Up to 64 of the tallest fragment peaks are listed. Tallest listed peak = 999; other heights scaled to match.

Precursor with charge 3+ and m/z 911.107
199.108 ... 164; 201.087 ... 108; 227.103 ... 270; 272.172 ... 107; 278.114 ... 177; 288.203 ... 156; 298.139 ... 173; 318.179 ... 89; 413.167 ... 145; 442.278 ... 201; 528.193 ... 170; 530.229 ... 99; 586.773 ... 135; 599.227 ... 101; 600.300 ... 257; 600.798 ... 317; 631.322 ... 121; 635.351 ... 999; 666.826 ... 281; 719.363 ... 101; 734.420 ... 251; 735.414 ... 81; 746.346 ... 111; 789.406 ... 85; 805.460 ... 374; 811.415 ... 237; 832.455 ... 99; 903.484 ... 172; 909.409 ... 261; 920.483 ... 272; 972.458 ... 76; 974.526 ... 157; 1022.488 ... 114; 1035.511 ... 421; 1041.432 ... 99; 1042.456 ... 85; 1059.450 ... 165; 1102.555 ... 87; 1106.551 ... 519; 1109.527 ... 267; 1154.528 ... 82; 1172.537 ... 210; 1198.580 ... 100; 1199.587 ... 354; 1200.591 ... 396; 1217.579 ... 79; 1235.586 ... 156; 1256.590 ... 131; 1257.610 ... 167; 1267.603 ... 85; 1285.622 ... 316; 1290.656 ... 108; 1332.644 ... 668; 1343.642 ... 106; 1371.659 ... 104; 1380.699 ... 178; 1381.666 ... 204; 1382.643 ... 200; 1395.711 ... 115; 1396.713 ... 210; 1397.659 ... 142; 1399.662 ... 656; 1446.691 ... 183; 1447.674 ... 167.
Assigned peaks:
y5 635.351
y5 2+ 318.179
y6 +V 734.420
y7 +A 805.460
y8 +D 920.483
y9 +D 1035.511
y10 +A 1106.551
y11 +E 1235.586
y12 +P 1332.644
y12 2+ 666.826
y13 +N 1446.691
b2 +EA 201.087
b9 1059.450
b9 2+ 530.229
b10 +L 1172.537
b10 2+ 586.773
b11 +L 1285.622
b12 +N 1399.662
y11-H2O 1217.579
y22-NH3 2+ 1257.610
b9-H2O 1041.432
b10-H2O 1154.528
b11-H2O 1267.603
b12-H2O 1381.666
b12-NH3 1382.643
internal PE-CO 199.108
internal PE 227.103
internal PEA 298.139
internal PEAD 413.167
internal PEADD 528.193
internal PEADDA 599.227
Best candidate: EALDC[Carbamidomethyl]ERANLLNPEADDAVPYVTR - 0.99
Chemical formula: C115H183N33O42S; Monoisotopic mass: 2730.2919 Da; Backbone bonds with an ion: 12 of 23; Neutral mass: 2730.299 Da; Order not fixed by the main ion series: E1-A2, L3-N9, P20-R24

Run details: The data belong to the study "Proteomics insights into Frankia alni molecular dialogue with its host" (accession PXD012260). The material is from Frankia alni ACN14a. Sample conditions: strain: ACN14a. Digestion: trypsin. Tandem mass spectra were obtained on Q Exactive.